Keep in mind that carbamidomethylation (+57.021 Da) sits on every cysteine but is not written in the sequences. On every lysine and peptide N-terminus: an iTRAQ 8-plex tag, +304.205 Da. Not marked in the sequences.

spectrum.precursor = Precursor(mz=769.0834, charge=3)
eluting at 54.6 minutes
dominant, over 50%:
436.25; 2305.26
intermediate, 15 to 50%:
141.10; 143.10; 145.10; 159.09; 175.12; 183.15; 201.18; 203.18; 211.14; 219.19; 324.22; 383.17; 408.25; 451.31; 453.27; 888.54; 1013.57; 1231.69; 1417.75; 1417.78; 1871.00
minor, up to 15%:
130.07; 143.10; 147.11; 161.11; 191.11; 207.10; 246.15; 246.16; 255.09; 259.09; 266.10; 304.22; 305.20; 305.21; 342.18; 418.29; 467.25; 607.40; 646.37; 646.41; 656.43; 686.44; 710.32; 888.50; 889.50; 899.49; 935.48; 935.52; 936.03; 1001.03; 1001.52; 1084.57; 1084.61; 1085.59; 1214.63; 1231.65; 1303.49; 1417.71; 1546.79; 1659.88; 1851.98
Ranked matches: {"MPLLEWFANEYKR": "confident, 99%"}
PTMs: only the fixed ones; Chemical formula: C94[13C]14H165N25[15N]2O26S; Precursor error: -11.5 ppm; Explained intensity: 38%; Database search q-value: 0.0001; Neutral mass: 2304.228 Da; Order not fixed by the main ion series: P2-L3, N9-Y11
Marked peaks:
Imm-W: 159.09
y1: 175.12
y2^2+: 304.22
intact tag: 305.21
a1: 408.25
b1: 436.25
int PLLE: 453.27
b5: 888.50
y12^2+: 935.52
y5: 1013.57
y6: 1084.61
y7-NH3: 1214.63
y7: 1231.69
y8: 1417.75
y9: 1546.79
y10: 1659.88
y12-H2O: 1851.98
p: 2305.26

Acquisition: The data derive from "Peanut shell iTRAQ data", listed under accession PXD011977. In terms of species, the sample is from Arachis hypogaea. Sample conditions: run type: fraction series; material: shell; extract: high-pH reversed-phase peptide fraction; itraq channels: mixed treatment conditions. The protease here was trypsin. The mass spectrometer was TripleTOF 5600.